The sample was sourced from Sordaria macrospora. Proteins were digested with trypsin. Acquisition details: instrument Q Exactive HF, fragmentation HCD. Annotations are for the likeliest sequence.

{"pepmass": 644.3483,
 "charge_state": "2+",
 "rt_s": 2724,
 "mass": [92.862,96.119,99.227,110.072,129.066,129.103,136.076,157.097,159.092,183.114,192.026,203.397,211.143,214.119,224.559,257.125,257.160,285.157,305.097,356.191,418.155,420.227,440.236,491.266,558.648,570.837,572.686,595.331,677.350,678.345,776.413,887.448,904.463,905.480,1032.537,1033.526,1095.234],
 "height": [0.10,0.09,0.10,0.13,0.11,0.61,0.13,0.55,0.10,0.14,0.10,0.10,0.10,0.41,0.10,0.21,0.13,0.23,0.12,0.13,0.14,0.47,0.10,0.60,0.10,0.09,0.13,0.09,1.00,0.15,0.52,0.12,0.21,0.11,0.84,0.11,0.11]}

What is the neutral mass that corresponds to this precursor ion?
That works out to 1286.682 Da: (m/z − 1.00728) × 2.

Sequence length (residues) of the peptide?
The peptide is 12 residues long.

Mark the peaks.
int(GA) 129.066, a(2) 129.103, b(2) 157.097, imm(W) 159.092, int(GVG) 214.119, int(GAQ) 257.125, int(GVGA) 285.157, int(VGAQ) 356.191, int(WAC(cam)) 418.155, y(3) 420.227, y(4) 491.266, y(5) 677.350, y(6) 776.413, y(7)-NH3 887.448, y(7) 904.463, y(9) 1032.537

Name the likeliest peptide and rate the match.
VGVGAQVWAC(cam)LK
Assignment confidence: 99%

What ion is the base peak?
The signal at m/z 677.350 corresponds to y(5), namely the last 5 residues (WACLK), charge 1+.

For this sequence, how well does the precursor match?
The calculated m/z equals 644.3475; accordingly, the error equals +1.2 ppm.

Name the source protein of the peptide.
alcohol dehydrogenase (NADP(+)) (SMACR_03462, A0A8S8ZXN4), residues 90 to 101.

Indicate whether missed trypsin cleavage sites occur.
Zero missed sites.